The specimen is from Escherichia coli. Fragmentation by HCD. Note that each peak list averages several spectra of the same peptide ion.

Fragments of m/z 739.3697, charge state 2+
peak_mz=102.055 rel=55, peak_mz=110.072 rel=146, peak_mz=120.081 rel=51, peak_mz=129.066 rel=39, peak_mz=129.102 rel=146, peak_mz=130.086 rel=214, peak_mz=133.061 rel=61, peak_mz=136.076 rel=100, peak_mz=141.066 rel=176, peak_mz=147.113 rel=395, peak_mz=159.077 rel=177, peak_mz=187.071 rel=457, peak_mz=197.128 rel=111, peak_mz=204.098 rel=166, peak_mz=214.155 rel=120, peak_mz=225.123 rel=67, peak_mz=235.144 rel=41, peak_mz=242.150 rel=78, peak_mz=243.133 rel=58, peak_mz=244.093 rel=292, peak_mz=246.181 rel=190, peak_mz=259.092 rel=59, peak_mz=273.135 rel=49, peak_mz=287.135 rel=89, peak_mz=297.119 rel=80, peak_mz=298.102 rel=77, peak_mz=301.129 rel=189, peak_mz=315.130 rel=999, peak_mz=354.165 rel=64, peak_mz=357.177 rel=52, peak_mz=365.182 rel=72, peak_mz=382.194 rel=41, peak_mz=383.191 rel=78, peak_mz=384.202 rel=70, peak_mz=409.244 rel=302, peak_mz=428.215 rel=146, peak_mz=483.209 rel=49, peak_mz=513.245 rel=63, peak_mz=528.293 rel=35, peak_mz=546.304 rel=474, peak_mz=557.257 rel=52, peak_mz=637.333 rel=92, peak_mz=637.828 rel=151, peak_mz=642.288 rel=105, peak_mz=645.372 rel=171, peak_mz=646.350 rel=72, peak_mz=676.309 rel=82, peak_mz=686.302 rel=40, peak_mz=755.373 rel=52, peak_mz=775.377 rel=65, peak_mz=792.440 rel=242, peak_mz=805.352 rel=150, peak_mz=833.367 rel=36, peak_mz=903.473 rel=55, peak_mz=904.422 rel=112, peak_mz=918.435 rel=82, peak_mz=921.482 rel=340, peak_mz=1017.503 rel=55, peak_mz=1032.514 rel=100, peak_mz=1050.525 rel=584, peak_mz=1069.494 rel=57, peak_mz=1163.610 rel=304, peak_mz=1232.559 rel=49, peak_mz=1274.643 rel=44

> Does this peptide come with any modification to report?
No modifications to list.

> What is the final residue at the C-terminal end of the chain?
It is lysine (K).

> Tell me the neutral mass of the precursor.
First m/z − 1.00728, then × 2: 1476.725 Da.

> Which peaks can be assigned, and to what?
* 315.130 = b3
* 1050.525 = y8
* 546.304 = y4
* 187.071 = b2
* 147.113 = y1
* 921.482 = y7
* 1163.610 = y9
* 409.244 = y3
* 244.093 = internal DQ
* 792.440 = y6
* 130.086 = y1-NH3
* 246.181 = y2
* 301.129 = internal HY
* 159.077 = a2
* 645.372 = y5
* 637.828 = y10-NH3++
* 428.215 = b4
* 110.072 = Imm-H
* 129.102 = y1-H2O
* 214.155 = internal QL-CO
* 1032.514 = y8-H2O
* 136.076 = Imm-Y
* 637.333 = y10-H2O++
* 287.135 = a3
* 297.119 = b3-H2O
* 242.150 = internal QL
* 298.102 = b3-NH3
* 384.202 = internal FVH
* 225.123 = internal LE-H2O
* 513.245 = internal EFVH
* 259.092 = internal EE
* 243.133 = internal LE
* 1069.494 = b9
* 903.473 = y7-H2O
* 102.055 = Imm-E
* 557.257 = b5
* 357.177 = internal DQL
* 120.081 = Imm-F
* 1232.559 = b10
* 273.135 = internal HY-CO
* 1274.643 = y10-NH3
* 686.302 = b6
* 833.367 = b7
* 528.293 = y4-H2O

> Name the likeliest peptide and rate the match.
ADQLEEFVHYVK [very strong]